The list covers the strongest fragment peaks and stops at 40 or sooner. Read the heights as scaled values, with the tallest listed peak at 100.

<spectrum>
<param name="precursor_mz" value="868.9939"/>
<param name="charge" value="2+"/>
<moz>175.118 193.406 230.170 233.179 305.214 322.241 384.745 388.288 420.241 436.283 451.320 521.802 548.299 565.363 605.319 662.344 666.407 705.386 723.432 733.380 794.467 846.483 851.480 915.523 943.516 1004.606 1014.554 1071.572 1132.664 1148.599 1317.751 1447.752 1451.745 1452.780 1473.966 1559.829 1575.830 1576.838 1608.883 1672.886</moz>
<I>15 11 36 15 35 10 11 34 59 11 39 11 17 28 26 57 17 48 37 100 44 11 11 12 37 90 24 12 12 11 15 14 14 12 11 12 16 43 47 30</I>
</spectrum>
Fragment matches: 305.214 tag ion, 420.241 b1, 451.320 y1, 548.299 b2, 565.363 y2, 605.319 b3, 662.344 b4, 666.407 y3, 705.386 a5, 723.432 y4, 733.380 b5, 794.467 y5, 915.523 a7, 943.516 b7, 1004.606 y7, 1014.554 b8, 1071.572 b9, 1132.664 y9, 1317.751 y11
Plausible peptides:
  [TMTpro]-DQGGAPLAGTNK[TMTpro] (prob. 99%)
Modifications: a TMTpro tag on the N-terminus and a TMTpro tag on K12
Calculated monoisotopic mass: 1735.9714 Da
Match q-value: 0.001
Source protein: Fructose-bisphosphate aldolase B (Aldob, Q91Y97)
Location: 110-121
Protein's organism: Mus musculus
Measured neutral mass: 1735.973 Da

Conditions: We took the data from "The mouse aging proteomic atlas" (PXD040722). Species of origin: Mus musculus. Conditions of this sample: strain: C57BL/6J; genotype: wild type; mixed in run: ages 6, 15, 24 and 30 months. Enzyme: trypsin. Spectrometer: Orbitrap Fusion Lumos.